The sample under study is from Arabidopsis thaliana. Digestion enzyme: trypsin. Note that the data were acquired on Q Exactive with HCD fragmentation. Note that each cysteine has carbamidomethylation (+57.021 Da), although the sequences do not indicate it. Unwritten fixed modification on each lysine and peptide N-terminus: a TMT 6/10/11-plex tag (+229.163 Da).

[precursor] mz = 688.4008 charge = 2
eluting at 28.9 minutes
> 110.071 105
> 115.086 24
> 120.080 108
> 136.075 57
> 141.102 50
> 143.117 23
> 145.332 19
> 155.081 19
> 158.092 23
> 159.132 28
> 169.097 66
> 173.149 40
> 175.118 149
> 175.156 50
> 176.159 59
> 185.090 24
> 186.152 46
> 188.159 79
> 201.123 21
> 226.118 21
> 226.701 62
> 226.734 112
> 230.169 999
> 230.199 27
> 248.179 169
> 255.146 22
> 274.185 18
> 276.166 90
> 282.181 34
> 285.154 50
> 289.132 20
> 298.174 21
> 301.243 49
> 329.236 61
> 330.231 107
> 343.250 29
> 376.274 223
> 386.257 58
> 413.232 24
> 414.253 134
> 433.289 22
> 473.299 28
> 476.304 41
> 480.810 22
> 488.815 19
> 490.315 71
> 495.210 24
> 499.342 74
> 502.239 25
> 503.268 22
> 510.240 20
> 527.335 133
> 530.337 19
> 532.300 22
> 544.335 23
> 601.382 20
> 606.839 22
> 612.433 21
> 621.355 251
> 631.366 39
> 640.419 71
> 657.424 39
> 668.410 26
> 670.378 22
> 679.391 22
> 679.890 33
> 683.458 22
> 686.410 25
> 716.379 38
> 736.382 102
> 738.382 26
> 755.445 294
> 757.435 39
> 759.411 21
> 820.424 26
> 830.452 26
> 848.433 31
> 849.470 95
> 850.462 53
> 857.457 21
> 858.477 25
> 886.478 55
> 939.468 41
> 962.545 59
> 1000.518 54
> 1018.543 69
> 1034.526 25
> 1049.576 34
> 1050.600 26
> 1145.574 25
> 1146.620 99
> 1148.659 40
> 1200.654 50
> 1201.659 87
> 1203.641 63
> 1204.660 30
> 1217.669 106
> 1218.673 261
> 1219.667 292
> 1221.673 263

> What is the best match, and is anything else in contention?
PSLLDMNK, 0.99

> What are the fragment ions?
376.274 y(1), 490.315 y(2), 621.355 y(3), 736.382 y(4), 849.470 y(5), 962.545 y(6), 1049.576 y(7), 414.253 b(2), 527.335 b(3), 640.419 b(4), 755.445 b(5), 886.478 b(6), 1000.518 b(7), 386.257 a(2), 499.342 a(3), 612.433 a(4), 679.391 parent-H2O(2+), 679.890 parent-NH3(2+), 230.169 whole tag, 850.462 y(5)+i

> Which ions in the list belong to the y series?
y1, y2, y3, y4, y5, y6 and y7.

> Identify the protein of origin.
Transcription termination factor MTERF4, chloroplastic (MTERF4, Q9ZT96), residues 105 to 112; the same sequence is also encoded elsewhere (other genes: 2).